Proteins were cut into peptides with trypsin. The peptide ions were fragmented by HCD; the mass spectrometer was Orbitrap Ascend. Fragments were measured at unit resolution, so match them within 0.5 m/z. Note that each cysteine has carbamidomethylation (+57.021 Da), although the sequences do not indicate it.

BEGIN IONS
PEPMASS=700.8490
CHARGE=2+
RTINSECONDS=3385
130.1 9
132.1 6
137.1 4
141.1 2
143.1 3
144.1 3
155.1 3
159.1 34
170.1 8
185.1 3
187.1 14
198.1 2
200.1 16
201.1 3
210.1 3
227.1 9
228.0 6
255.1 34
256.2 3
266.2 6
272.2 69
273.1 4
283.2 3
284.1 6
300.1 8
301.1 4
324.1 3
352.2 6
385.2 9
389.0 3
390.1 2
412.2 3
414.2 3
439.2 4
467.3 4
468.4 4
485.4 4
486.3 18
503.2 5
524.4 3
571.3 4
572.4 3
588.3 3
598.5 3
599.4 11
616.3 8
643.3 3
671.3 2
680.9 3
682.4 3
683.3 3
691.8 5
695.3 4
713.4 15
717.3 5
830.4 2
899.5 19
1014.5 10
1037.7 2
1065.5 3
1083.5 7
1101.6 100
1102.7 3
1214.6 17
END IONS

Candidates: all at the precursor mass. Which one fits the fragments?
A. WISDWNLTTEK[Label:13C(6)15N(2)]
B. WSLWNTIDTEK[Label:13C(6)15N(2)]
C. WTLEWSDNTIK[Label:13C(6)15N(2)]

(A)

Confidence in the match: confident
Annotated peaks: 137.1 y1-H2O, 155.1 y1, 266.2 y2-H2O, 272.2 a2, 284.1 y2, 300.1 b2, 385.2 y3, 486.3 y4, 599.4 y5, 691.8 prec-H2O++, 713.4 y6, 899.5 y7, 1014.5 y8, 1083.5 y9-H2O, 1101.6 y9, 1102.7 y9 iso1, 1214.6 y10